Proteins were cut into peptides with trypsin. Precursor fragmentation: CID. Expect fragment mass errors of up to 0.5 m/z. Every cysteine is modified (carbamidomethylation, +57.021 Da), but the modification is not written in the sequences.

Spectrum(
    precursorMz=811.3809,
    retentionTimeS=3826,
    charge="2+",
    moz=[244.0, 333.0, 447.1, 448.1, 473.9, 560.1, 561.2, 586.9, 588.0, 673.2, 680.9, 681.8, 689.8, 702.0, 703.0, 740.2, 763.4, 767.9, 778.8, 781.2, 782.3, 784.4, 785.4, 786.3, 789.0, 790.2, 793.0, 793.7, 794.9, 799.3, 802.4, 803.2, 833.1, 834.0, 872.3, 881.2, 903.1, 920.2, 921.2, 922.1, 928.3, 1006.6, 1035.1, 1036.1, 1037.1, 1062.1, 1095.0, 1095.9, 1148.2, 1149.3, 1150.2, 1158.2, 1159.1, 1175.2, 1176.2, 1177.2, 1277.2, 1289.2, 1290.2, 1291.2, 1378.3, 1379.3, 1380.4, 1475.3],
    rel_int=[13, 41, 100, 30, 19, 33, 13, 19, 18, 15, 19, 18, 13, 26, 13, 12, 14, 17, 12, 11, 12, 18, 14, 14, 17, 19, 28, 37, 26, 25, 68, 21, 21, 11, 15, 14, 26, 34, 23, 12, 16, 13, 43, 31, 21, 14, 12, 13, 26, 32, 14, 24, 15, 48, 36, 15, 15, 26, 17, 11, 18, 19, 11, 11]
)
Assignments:
244.0  b2
333.0  y2
447.1  y3
448.1  y3 M+1
473.9  b4
560.1  y4
561.2  y4 M+1
586.9  b5
673.2  y5
689.8  y11(2+)
702.0  b6
703.0  b6 M+1
789.0  b7
802.4  prec-18(2+)
833.1  y6
834.0  y6 M+1
903.1  y7-17
920.2  y7
921.2  y7 M+1
1035.1  y8
1036.1  y8 M+1
1062.1  b9
1148.2  y9
1158.2  b10-17
1159.1  b10-17 M+1
1175.2  b10
1176.2  b10 M+1
1277.2  y10
1289.2  b11
1290.2  b11 M+1
1378.3  y11
1379.3  y11 M+1
1475.3  b12
Top hit: NETELDSCLLNWK
Confidence in the match: 99%
Also possible: none
Bond coverage: 11 of 12
Observed mass: 1620.747 Da
Stretches of unproven order: N1-E2